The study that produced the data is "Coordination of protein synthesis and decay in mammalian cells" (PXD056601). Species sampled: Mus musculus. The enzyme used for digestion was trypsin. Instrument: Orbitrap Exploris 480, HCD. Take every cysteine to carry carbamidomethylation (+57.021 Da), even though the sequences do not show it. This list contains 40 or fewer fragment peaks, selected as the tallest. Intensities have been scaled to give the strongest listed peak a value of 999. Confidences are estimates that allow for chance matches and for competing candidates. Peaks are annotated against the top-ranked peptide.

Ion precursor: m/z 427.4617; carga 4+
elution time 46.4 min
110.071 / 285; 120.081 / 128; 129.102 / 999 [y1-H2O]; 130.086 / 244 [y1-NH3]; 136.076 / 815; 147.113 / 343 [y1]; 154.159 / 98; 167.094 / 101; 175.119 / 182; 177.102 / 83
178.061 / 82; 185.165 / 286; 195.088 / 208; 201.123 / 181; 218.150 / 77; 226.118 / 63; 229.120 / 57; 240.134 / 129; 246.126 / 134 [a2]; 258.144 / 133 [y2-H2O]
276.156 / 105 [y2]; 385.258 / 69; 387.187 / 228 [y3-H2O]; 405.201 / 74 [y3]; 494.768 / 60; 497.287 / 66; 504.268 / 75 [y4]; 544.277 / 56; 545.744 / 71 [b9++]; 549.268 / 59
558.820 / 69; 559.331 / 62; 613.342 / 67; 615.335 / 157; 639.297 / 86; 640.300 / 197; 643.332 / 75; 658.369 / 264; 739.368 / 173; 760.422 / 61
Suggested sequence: CLKKDDESNLVEEK
Assignment confidence: 90%
PTMs: only the fixed ones; Theoretical neutral mass: 1705.8193 Da; Precursor mass error: -0.9 ppm; Protein: Kinesin light chain 1 (Klc1, O88447); Species: Mus musculus; Observed mass: 1705.818 Da; Stretches of unproven order: C1-N9